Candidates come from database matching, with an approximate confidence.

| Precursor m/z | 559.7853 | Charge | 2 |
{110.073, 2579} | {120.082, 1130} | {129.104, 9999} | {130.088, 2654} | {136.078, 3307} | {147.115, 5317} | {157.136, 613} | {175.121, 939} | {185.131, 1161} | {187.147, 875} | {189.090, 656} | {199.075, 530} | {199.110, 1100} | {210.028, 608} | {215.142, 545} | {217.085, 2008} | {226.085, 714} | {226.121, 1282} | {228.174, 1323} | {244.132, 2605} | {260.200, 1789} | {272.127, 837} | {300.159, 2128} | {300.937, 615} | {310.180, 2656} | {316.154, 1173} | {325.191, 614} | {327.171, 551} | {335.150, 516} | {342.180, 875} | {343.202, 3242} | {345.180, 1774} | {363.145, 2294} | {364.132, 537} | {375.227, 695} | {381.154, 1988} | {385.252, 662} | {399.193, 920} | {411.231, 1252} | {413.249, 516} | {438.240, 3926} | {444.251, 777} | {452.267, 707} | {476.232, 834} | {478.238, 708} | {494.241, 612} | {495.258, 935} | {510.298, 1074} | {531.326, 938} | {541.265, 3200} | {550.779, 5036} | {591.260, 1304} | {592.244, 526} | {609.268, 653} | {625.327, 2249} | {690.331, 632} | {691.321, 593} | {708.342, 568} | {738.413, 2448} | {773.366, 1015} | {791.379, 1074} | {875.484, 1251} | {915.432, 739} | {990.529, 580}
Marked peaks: y1 +K 147.12, y2 +Y 310.18, y3 +T 411.23, y4 +V 510.30, y5 +D 625.33, y6 +I 738.41, y7 +H 875.48, y7^2+ 438.24, y8^2+ +N 495.26, b3 +ENH 381.15, b4 +I 494.24, b5 +D 609.27, b6 +V 708.34, y1-18 129.10, y1-17 130.09, b2-18 226.09, b3-18 363.15, b3-17 364.13, b4-18 476.23, b5-18 591.26, b5-17 592.24, b6-18 690.33, b6-17 691.32, b7-18 791.38, prec-18^2+ 550.78, internal-DVT 316.15, immonium H 110.07, immonium Y 136.08
Sequence: ENHIDVTYK
Certainty: 99%
PTMs: none | Molecular formula: C49H75N13O17 | Calculated mass: 1117.5404 Da | Explained intensity: 59% | Backbone bonds with an ion: 8 of 8 | Neutral mass: 1117.556 Da

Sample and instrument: The sample: material: bacterial cells; medium: meat simulation medium; time: exponential growth phase. The protein sample was treated with trypsin for digestion. The measurements used Q Exactive HF-X as the mass spectrometer and HCD for fragmentation.